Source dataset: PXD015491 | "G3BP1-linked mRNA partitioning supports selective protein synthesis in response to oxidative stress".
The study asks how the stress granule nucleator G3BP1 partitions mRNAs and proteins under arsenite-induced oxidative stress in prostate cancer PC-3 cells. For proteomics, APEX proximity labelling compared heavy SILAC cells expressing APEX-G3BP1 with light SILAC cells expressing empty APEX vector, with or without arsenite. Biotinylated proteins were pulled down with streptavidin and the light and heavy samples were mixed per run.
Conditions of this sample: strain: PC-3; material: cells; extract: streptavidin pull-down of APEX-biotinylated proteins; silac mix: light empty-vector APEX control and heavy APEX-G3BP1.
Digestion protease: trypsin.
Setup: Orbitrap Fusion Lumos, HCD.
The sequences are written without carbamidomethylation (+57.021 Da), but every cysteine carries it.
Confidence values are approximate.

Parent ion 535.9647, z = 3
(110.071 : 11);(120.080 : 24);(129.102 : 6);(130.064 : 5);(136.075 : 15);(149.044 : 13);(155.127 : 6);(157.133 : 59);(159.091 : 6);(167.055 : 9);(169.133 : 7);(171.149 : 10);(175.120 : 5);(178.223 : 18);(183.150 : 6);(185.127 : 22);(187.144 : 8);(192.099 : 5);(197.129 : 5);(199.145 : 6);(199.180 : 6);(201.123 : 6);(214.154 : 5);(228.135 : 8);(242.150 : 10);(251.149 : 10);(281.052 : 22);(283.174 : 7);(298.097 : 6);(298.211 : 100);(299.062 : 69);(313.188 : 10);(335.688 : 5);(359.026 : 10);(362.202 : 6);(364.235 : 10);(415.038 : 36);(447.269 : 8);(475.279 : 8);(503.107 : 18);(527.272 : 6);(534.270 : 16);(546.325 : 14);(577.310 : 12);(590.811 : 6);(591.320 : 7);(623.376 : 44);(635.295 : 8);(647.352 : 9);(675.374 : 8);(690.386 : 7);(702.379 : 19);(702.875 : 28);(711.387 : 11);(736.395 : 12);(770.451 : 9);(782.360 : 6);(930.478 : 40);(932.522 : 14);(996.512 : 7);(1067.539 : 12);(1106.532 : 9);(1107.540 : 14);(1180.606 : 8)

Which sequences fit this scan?
ALQLLHCFPLDIR(+10), 0.99

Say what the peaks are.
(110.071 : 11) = imm. H;(120.080 : 24) = imm. F;(129.102 : 6) = ?;(130.064 : 5) = ?;(136.075 : 15) = ?;(149.044 : 13) = ?;(155.127 : 6) = ?;(157.133 : 59) = a2;(159.091 : 6) = ?;(167.055 : 9) = ?;(169.133 : 7) = ?;(171.149 : 10) = ?;(175.120 : 5) = ?;(178.223 : 18) = ?;(183.150 : 6) = ?;(185.127 : 22) = b2;(187.144 : 8) = ?;(192.099 : 5) = ?;(197.129 : 5) = ?;(199.145 : 6) = ?;(199.180 : 6) = ?;(201.123 : 6) = ?;(214.154 : 5) = int LQ-CO;(228.135 : 8) = ?;(242.150 : 10) = int LQ;(251.149 : 10) = int LH;(281.052 : 22) = ?;(283.174 : 7) = ?;(298.097 : 6) = int HC;(298.211 : 100) = y2;(299.062 : 69) = ?;(313.188 : 10) = b3;(335.688 : 5) = ?;(359.026 : 10) = ?;(362.202 : 6) = ?;(364.235 : 10) = int LLH;(415.038 : 36) = ?;(447.269 : 8) = ?;(475.279 : 8) = ?;(503.107 : 18) = ?;(527.272 : 6) = ?;(534.270 : 16) = y8²⁺;(546.325 : 14) = ?;(577.310 : 12) = ?;(590.811 : 6) = y9²⁺;(591.320 : 7) = ?;(623.376 : 44) = y5;(635.295 : 8) = ?;(647.352 : 9) = y10²⁺;(675.374 : 8) = ?;(690.386 : 7) = ?;(702.379 : 19) = b12-H2O²⁺;(702.875 : 28) = b12-NH3²⁺;(711.387 : 11) = b12²⁺;(736.395 : 12) = ?;(770.451 : 9) = y6;(782.360 : 6) = ?;(930.478 : 40) = y7;(932.522 : 14) = ?;(996.512 : 7) = ?;(1067.539 : 12) = y8;(1106.532 : 9) = ?;(1107.540 : 14) = ?;(1180.606 : 8) = y9

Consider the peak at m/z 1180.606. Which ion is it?
m/z 1180.606, ion y9, the last 9 residues (LHCFPLDIR), charge 1+.

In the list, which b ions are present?
b2, b3 and b12.

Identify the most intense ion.
The peak at m/z 298.211 belongs to y2, i.e. the last 2 residues (IR), charge 1+.